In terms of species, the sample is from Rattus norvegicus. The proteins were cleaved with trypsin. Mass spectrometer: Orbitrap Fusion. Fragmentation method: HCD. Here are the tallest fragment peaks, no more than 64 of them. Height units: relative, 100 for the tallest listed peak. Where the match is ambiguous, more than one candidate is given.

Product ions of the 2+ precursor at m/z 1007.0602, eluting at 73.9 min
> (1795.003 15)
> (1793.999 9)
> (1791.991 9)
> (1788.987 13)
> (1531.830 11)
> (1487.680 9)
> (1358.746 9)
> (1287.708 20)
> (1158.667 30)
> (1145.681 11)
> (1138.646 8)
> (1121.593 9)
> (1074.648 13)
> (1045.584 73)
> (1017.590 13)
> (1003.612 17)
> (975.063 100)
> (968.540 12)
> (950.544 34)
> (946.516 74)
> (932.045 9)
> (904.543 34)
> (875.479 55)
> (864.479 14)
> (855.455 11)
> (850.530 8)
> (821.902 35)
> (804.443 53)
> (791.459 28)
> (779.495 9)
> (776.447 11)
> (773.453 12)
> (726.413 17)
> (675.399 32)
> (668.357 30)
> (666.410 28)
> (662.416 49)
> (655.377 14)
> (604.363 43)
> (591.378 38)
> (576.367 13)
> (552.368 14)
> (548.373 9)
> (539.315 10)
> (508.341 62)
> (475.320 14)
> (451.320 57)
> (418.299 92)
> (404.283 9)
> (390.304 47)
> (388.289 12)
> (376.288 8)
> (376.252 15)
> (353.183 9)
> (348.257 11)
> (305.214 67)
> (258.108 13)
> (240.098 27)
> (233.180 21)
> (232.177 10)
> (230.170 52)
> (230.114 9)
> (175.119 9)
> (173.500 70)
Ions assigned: 451.320 y_1, 508.341 y_2, 655.377 y_3, 726.413 y_4, 855.455 y_5, 968.540 y_6, 1138.646 y_8, 418.299 b_1, 475.320 b_2, 604.363 b_3, 675.399 b_4, 804.443 b_5, 875.479 b_6, 946.516 b_7, 1045.584 b_8, 1158.667 b_9, 1287.708 b_10, 1358.746 b_11, 591.378 y_3-64, 662.416 y_4-64, 791.459 y_5-64, 904.543 y_6-64, 1003.612 y_7-64, 1074.648 y_8-64, 1145.681 y_9-64, 1531.830 y_13-64, 390.304 a_1, 576.367 a_3, 776.447 a_5, 1017.590 a_8, 975.063 p-64^2, 240.098 internal-GEA-18, 258.108 internal-GEA, 305.214 intact tag
Potential peptides:
1) (+304.21)-IGEAEAAVIEAM(+15.99)GK(+304.21), 99%
PTMs: a TMTpro tag on the N-terminus, oxidation on M12 and a TMTpro tag on K14; Error: -2.5 ppm; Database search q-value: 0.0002; Protein: Flotillin-2 (Flot2, Q9Z2S9); Protein positions: 322-335; Measured neutral mass: 2012.106 Da; Residues the ladder does not order: none